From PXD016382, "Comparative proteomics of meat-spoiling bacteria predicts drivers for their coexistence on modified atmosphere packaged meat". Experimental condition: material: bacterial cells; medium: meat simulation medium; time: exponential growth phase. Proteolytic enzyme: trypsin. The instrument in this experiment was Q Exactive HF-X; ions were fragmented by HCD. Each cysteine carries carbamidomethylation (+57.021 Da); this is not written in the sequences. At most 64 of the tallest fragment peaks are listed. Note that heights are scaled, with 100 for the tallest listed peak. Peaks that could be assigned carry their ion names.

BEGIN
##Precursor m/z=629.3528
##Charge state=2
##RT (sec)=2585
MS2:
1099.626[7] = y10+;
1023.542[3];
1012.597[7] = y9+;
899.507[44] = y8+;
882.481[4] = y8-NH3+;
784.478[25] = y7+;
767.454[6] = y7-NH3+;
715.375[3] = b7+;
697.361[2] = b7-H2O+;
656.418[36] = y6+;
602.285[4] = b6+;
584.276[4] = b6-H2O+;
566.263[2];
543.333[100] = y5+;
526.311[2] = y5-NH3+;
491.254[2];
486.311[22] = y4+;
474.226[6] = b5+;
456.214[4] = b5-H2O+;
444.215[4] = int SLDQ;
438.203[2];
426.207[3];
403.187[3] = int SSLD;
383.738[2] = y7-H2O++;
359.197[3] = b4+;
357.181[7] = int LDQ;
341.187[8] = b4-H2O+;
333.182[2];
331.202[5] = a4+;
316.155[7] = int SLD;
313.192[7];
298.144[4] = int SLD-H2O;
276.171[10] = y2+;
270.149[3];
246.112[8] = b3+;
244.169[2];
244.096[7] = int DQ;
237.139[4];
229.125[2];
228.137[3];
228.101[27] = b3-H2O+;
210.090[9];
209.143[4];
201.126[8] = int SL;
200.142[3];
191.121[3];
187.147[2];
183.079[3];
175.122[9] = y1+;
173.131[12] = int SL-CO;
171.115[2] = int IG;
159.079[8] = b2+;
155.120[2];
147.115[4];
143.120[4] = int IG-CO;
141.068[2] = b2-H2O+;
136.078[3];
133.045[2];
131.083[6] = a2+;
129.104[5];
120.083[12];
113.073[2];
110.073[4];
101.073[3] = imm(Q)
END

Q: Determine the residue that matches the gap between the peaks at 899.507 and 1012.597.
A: Observed 113.090, residue mass 113.084, matched to leucine or isoleucine (L/I).

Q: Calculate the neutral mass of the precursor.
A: First m/z − 1.00728, then × 2: 1256.691 Da.

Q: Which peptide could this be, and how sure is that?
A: ASSLDQIGPITR [high, 99%]